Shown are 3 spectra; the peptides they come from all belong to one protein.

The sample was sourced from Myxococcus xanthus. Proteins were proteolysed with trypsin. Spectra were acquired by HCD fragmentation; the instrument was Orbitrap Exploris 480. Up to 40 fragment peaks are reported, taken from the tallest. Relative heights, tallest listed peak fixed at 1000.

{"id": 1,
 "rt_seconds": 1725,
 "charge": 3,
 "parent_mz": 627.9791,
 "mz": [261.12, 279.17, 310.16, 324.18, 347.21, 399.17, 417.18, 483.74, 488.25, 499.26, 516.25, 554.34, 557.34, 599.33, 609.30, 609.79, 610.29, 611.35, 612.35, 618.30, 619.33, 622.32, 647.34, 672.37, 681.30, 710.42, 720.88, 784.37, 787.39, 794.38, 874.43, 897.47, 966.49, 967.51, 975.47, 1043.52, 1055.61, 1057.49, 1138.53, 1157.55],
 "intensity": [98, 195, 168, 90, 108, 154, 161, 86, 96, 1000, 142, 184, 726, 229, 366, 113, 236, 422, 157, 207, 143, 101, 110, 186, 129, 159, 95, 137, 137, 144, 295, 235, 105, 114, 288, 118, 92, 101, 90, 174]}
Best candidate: EGFTVLPYTSDDPITAR (99%)
Peak annotations: 557.34 is y5; 609.30 is y11-H2O 2+; 874.43 is y8; 975.47 is y9; 618.30 is y11 2+; 279.17 is y5 2+; 672.37 is y6; 417.18 is b4-H2O; 516.25 is b5-H2O; 787.39 is y7; 609.79 is y11-NH3 2+; 647.34 is b6; 347.21 is y3; 261.12 is internal-PY; 488.25 is y9 2+; 1138.53 is y10

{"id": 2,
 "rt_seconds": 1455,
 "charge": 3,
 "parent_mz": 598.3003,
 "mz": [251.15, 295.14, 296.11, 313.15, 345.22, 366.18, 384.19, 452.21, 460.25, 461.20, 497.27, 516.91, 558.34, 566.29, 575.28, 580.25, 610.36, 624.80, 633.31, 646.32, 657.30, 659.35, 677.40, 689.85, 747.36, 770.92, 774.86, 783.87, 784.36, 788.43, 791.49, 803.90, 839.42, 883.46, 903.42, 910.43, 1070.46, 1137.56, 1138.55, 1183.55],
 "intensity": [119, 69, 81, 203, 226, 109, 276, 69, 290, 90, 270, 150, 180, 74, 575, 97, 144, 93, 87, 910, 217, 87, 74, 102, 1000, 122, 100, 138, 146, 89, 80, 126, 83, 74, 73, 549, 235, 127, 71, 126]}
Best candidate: LLPNTALC(+57.02)YTADDAVR (99%)
Peak annotations: 747.36 is y7; 646.32 is y6; 575.28 is y5; 910.43 is y8; 460.25 is y4; 384.19 is internal-PNTA; 497.27 is internal-PNTAL; 1070.46 is y9; 345.22 is y3; 657.30 is internal-PNTALC(+57.02); 313.15 is internal-PNT; 784.36 is y14 2+ isotope; 610.36 is b6; 783.87 is y14 2+; 1183.55 is y10; 774.86 is y14-H2O 2+; 295.14 is internal-PNT-H2O

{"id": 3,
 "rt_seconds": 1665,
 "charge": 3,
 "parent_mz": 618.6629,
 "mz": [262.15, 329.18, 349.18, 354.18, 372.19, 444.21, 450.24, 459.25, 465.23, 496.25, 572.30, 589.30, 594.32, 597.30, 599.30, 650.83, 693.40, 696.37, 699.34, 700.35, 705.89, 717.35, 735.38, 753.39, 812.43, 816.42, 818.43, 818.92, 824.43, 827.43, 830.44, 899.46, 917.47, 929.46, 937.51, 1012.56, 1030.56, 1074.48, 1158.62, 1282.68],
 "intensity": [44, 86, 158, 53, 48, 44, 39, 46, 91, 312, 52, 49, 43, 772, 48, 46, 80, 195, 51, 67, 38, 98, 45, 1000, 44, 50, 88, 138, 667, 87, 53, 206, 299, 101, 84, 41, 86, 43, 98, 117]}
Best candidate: SIQDKPFTIAGVTFSSR (99%)
Peak annotations: 753.39 is y7; 597.30 is y5; 824.43 is y8; 496.25 is y4; 917.47 is b8; 899.46 is b8-H2O; 696.37 is y6; 349.18 is y3; 818.92 is y15-NH3 2+; 1282.68 is y12; 1158.62 is b11; 818.43 is y15-H2O 2+; 827.43 is y15 2+; 329.18 is b3; 1030.56 is b9; 937.51 is y9; 572.30 is b5; 816.42 is b7; 372.19 is internal-QDK; 735.38 is y7-H2O; 444.21 is b4; 262.15 is y2; 450.24 is b8-H2O 2+; 705.89 is y13 2+

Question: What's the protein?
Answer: Thiazole synthase (thiG, Q1D7A6).

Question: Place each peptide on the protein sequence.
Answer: SIQDKPFTIAGVTFSSR (2-18), LLPNTALCYTADDAVR (72-87), EGFTVLPYTSDDPITAR (129-145).

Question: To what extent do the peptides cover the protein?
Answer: Coverage 19% (50/261 residues).